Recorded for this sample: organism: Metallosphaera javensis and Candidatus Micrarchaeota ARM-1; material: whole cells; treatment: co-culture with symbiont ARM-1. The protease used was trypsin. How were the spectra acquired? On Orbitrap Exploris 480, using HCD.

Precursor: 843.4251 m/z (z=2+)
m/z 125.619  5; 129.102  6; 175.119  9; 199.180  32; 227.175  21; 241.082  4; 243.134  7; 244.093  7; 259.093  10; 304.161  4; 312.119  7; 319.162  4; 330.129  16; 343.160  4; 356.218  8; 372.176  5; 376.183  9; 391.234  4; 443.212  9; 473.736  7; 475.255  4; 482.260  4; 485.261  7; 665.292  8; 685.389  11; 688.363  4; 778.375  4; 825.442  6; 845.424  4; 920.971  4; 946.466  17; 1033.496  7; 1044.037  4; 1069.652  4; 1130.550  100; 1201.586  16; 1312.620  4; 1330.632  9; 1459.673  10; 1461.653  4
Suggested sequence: LIEEAPSPAITMEER (secure, 99%)
Calculated mass: 1684.8342 Da
Mass error: +0.9 ppm
Stretches of unproven order: P8-A9, T11-E13
Fragment assignments:
y1: 175.12
a2: 199.18
b2: 227.18
EE-H2O internal: 241.08
IE internal: 243.13
EE internal: 259.09
y2: 304.16
EEA-H2O internal: 312.12
EEA internal: 330.13
b3: 356.22
IEE internal: 372.18
IEEA internal: 443.21
y8²⁺: 473.74
b4: 485.26
y5: 665.29
y6: 778.38
y8: 946.47
y9: 1033.50
y10: 1130.55
y11: 1201.59
y12-H2O: 1312.62
y12: 1330.63
y13: 1459.67